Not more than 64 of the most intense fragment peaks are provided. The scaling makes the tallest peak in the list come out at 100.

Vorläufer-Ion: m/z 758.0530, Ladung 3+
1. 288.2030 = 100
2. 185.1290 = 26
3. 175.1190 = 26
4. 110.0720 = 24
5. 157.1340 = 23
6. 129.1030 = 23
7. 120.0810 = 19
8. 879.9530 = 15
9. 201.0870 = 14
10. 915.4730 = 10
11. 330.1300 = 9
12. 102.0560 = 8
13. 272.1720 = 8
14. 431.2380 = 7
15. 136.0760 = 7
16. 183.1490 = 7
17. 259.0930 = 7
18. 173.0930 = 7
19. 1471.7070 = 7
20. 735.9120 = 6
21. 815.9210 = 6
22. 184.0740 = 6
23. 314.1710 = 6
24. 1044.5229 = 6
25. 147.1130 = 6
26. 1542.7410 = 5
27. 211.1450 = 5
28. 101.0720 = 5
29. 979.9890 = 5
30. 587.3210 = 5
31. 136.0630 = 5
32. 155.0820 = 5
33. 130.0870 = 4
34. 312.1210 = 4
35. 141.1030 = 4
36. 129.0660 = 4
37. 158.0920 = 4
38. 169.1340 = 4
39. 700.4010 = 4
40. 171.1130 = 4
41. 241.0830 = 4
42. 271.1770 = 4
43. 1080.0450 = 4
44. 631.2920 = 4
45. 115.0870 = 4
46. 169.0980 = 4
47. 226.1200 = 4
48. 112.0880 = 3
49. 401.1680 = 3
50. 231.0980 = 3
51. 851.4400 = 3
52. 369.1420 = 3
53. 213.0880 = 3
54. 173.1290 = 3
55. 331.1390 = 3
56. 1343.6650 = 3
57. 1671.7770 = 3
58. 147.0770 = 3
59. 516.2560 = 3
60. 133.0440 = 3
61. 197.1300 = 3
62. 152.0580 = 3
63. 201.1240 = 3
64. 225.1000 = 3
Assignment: IAEEAGAC(cam)AVMALERIPSDIR (near certain, 99%)
Modifications: carbamidomethylation on C8
Molecular formula: C95H162N28O32S2
Monoisotopic mass: 2271.1351 Da
Error: +0.9 ppm
Intensity explained: 65%
Backbone bonds with an ion: 12 of 20
From protein: Probable pyridoxal 5'-phosphate synthase subunit pdx-1 (pdx-1, Q9C1K6)
Fragment ions: {"288.2030": "y2", "185.1290": "b2", "175.1190": "y1", "157.1340": "a2", "879.9530": "y16^2", "201.0870": "int(AE)", "915.4730": "y17^2", "330.1300": "int(AEE)", "102.0560": "imm(E)", "183.1490": "int(IP-CO)", "259.0930": "int(EE)", "173.0930": "int(AE-CO)", "735.9120": "y13^2", "815.9210": "y14^2", "314.1710": "b3", "1044.5229": "y19^2", "211.1450": "int(IP)", "101.0720": "int(AG-CO)", "979.9890": "y18^2", "587.3210": "y5", "312.1210": "int(AEE-H2O)", "129.0660": "int(AG)", "158.0920": "y1-NH3", "700.4010": "y6", "171.1130": "int(AV)", "241.0830": "int(EE-H2O)", "271.1770": "y2-NH3", "1080.0450": "y20^2", "112.0880": "imm(R-NH3)", "401.1680": "int(AEEA)", "231.0980": "int(EE-CO)", "851.4400": "y15^2", "133.0440": "imm(C(cam))"}

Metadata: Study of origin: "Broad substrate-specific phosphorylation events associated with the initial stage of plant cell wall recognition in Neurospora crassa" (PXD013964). Sample origin: Neurospora crassa. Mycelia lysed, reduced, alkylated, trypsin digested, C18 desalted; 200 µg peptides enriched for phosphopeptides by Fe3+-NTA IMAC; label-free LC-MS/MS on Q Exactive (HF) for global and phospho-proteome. The digest was prepared with trypsin.